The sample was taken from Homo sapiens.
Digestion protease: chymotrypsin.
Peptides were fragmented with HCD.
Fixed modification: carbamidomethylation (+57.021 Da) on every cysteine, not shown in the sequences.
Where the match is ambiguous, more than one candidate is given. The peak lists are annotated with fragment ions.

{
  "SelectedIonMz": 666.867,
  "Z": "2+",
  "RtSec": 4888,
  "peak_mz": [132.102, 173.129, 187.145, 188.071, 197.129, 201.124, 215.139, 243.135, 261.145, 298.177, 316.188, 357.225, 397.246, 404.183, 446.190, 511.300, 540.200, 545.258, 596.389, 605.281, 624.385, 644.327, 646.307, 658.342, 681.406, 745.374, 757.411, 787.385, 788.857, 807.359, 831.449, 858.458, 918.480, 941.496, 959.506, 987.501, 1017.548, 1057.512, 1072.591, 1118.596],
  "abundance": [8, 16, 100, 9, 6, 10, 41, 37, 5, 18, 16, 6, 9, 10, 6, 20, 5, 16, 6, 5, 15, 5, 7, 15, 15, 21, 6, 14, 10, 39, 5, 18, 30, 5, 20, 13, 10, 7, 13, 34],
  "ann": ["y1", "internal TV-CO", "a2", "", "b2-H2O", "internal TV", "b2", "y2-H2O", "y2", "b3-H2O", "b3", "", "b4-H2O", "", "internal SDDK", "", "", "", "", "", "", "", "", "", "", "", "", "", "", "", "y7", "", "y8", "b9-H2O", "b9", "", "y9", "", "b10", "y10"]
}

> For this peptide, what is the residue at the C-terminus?
Leucine or isoleucine, i.e. L/I.

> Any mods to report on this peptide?
No, none.

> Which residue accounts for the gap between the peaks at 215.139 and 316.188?
A residue mass of 101.048, that of threonine (T), matches the observed gap of 101.049.

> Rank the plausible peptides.
TITVSDDKVIEL
Chance of being right: 0.99
Competing matches: n/a

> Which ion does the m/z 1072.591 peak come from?
The signal at m/z 1072.591 corresponds to b10, namely the first 10 residues (TITVSDDKVI), charge 1+.